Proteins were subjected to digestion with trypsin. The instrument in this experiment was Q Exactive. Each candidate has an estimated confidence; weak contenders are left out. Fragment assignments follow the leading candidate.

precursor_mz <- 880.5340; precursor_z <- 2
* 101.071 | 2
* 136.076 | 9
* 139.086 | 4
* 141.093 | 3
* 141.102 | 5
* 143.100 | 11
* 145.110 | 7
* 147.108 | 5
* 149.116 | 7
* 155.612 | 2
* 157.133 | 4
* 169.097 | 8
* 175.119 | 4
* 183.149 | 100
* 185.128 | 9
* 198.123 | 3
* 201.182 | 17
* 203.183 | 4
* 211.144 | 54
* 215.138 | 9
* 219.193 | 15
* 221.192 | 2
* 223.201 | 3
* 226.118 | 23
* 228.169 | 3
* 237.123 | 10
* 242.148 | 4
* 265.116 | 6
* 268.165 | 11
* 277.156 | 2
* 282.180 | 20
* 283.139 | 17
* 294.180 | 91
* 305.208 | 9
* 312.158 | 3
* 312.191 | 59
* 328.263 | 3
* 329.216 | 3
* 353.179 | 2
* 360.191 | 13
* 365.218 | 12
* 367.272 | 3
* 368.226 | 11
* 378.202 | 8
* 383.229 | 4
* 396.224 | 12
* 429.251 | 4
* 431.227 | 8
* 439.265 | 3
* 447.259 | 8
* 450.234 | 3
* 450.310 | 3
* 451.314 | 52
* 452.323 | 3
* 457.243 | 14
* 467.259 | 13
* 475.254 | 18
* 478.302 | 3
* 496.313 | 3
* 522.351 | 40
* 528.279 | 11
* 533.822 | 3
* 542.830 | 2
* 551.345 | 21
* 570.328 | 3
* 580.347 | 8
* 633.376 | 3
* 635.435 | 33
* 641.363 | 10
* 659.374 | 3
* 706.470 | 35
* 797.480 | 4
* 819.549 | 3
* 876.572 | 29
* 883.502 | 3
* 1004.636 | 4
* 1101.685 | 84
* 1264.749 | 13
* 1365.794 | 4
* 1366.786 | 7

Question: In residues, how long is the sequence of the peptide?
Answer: 14 residues.

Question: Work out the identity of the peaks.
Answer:
Q immonium	101.071
Y immonium	136.076
a2	157.133
b2	185.128
int GLA	242.148
b3	282.180
int PQG	283.139
int PIT-H2O	294.180
cleaved tag	305.208
int PIT	312.191
int ITY-H2O	360.191
int ITY	378.202
int APIT	383.229
int PQGL	396.224
y1	451.314
int PQGLA	467.259
int PITY	475.254
b5-H2O	478.302
b5	496.313
y2	522.351
y8-NH3(2+)	542.830
y8(2+)	551.345
y3	635.435
b6-H2O	641.363
b6	659.374
y4	706.470
y5	819.549
y6	876.572
y7	1004.636
y8	1101.685
y9	1264.749
y10	1365.794

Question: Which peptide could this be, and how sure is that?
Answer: LAPITYPQGLALAK(+304.21) [0.99]

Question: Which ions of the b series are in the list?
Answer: b2, b3, b5 and b6.